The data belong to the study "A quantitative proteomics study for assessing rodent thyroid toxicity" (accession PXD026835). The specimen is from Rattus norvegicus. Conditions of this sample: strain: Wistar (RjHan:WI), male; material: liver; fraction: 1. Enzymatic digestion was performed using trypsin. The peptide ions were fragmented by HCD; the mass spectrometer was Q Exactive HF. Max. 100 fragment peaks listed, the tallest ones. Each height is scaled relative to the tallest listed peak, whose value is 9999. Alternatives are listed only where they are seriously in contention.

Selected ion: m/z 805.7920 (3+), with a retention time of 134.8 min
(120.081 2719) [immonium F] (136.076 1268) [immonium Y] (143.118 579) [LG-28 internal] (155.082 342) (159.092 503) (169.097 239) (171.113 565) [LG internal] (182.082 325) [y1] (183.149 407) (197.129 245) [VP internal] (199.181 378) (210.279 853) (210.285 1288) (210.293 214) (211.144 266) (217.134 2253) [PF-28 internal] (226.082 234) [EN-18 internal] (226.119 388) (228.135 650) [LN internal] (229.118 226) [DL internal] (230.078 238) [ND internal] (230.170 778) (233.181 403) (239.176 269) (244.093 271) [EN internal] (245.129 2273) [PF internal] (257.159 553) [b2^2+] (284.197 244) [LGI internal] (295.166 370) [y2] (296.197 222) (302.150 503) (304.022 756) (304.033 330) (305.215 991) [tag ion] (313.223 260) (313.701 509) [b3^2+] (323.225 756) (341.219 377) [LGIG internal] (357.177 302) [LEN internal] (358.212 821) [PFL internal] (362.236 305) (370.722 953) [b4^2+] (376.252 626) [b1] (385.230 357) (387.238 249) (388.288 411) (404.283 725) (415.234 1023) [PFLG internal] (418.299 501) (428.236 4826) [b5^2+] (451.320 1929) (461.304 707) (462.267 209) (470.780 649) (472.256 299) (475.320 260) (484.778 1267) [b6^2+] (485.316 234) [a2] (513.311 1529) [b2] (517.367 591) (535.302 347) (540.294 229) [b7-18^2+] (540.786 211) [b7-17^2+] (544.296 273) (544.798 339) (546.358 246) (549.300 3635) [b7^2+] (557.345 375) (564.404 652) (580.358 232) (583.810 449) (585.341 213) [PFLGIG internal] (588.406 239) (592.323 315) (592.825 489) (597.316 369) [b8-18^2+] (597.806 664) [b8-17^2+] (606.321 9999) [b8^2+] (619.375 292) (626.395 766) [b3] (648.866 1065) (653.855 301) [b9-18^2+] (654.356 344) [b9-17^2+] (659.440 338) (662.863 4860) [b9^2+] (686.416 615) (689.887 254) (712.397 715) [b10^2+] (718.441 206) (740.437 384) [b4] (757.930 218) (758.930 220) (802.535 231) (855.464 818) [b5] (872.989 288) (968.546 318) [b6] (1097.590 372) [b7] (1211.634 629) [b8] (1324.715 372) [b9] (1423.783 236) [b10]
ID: [+304.2071]-AHLNDLENIVPFLGIGLLY
Probability correct: 99%
Competing matches: none in contention
Monoisotopic mass: 2414.3534 Da; Precursor error: +0.3 ppm; Explained intensity: 68%; Bond coverage: 12 of 18; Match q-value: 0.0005; From protein: Microsomal glutathione S-transferase 1 (Mgst1, P08011); Taxon: Rattus norvegicus